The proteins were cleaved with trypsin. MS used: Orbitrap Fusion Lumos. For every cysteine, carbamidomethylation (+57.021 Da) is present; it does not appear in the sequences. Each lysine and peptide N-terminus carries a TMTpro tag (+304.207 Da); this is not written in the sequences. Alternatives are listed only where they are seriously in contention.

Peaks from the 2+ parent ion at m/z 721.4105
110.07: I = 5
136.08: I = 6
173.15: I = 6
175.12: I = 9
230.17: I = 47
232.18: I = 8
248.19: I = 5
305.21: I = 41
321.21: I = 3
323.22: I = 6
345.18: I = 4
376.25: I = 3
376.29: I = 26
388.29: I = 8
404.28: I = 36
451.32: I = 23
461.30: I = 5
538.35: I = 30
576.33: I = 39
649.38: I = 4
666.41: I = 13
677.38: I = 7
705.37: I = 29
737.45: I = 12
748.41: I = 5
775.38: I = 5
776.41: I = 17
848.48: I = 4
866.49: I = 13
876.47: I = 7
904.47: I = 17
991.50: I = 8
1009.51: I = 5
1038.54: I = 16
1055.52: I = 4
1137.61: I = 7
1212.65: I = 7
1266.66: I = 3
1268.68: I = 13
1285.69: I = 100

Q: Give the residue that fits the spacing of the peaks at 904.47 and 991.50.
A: Gap 87.03: serine (S), residue mass 87.03.

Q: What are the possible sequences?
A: VGDEAQSK
Conf.: confident

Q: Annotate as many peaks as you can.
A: 305.21 is tag ion | 376.29 is a1+ | 404.28 is b1+ | 451.32 is y1+ | 461.30 is b2+ | 538.35 is y2+ | 576.33 is b3+ | 649.38 is y3-NH3+ | 666.41 is y3+ | 677.38 is a4+ | 705.37 is b4+ | 737.45 is y4+ | 748.41 is a5+ | 776.41 is b5+ | 848.48 is y5-H2O+ | 866.49 is y5+ | 876.47 is a6+ | 904.47 is b6+ | 991.50 is b7+ | 1038.54 is y7+

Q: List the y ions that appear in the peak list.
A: y1, y2, y3, y4, y5 and y7.